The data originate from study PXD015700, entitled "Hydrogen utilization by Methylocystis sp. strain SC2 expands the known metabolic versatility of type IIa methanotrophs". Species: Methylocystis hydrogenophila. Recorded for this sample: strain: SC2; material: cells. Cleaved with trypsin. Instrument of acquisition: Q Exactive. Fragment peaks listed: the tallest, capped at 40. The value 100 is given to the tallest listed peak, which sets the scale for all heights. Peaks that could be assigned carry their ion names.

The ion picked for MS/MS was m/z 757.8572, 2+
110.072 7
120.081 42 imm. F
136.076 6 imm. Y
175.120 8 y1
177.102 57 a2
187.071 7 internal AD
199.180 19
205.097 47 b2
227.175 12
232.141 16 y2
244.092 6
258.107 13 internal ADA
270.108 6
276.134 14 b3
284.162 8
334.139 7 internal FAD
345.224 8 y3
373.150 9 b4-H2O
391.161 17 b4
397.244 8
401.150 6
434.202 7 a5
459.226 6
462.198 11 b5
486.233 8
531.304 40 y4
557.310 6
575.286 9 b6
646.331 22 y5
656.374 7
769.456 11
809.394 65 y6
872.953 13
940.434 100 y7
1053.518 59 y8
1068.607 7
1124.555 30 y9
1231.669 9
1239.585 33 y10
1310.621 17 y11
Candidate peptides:
1. GFADALMYDWLGR - 0.99
Mods: none
Calculated monoisotopic mass: 1513.7024 Da
Error: -1.7 ppm
Order not shown by the fragments: G1-F2